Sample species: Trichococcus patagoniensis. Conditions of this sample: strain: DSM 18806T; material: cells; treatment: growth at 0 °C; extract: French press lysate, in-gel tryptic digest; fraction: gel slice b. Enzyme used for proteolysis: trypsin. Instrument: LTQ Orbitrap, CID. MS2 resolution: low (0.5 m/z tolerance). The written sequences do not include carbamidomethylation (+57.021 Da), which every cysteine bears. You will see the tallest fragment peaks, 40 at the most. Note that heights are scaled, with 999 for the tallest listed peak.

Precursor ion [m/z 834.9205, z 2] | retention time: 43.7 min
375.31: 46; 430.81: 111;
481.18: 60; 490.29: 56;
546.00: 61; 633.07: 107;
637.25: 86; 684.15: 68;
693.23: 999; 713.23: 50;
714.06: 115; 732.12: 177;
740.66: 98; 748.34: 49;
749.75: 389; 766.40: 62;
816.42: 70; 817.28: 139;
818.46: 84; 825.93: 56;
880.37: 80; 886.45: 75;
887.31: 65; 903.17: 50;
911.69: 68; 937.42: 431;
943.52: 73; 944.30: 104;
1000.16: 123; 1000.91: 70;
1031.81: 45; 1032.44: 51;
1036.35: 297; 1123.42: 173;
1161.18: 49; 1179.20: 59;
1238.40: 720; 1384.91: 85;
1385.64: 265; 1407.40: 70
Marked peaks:
y12++	693.23
y11	1238.40
y8	937.42
y13++	749.75
y9	1036.35
y12	1385.64
b7	732.12
y10	1123.42
b7-H2O	714.06
b6	633.07
y13-H2O++	740.66
y5	637.25
y7	880.37
b9-NH3	886.45
b13	1407.40
y12-H2O++	684.15
y6	766.40
b5	546.00
b11	1179.20
precursor-H2O++	825.93
y4	490.29
b10	1032.44
b9	903.17
y6-H2O	748.34
y3	375.31
What it could be: {"GIIFN(deam)SVGNEFDLSR": "99%"}
Mods: deamidation on N5
Molecular formula: C74H113N19O25
Error: +6.6 ppm
Explained intensity: 80%
Bond coverage: 12 of 14
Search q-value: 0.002
Order not shown by the fragments: G1-I2, S14-R15